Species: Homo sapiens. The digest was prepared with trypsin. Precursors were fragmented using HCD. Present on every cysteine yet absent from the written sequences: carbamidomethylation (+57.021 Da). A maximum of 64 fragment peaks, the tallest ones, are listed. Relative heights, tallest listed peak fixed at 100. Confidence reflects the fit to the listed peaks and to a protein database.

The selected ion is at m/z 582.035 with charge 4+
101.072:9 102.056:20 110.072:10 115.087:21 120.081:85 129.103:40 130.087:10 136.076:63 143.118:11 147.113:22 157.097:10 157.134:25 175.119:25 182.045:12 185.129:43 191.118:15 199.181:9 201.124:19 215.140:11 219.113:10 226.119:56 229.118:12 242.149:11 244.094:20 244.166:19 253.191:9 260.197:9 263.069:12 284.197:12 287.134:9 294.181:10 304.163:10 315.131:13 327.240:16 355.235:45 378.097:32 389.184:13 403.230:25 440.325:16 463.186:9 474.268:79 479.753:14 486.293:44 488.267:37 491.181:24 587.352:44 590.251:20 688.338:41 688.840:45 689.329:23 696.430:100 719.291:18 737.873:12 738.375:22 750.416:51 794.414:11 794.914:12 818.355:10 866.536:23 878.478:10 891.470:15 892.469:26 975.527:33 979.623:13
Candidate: DM(ox)DLVEVNEAFAPQYLAVER
ID confidence: 99%
Modifications: oxidation on M2
Chemical formula: C102H157N25O35S
Theoretical neutral mass: 2324.0995 Da
Explained intensity: 61%
Bonds covered: 14 of 19
Organism: Homo sapiens
Measured neutral mass: 2324.111 Da
Order not shown by the fragments: D1-M2, N8-A12
Explained peaks:
175.119,y1
304.163,y2
403.230,y3
474.268,y4
587.352,y5
294.181,y5(2+)
750.416,y6
878.478,y7
975.527,y8
488.267,y8(2+)
263.069,b2
378.097,b3
491.181,b4
590.251,b5
719.291,b6
818.355,b7
287.134,y2-17
479.753,y8-17(2+)
688.840,y12-17(2+)
794.914,y14-18(2+)
463.186,a4
157.134,internal LA-28
185.129,internal LA
191.118,internal AF-28
201.124,internal DL-28
219.113,internal AF
226.119,internal PQ
229.118,internal DL
244.094,internal NE
284.197,internal LAV
315.131,internal NEA
389.184,internal PQY
101.072,imm. Q
102.056,imm. E
120.081,imm. F
136.076,imm. Y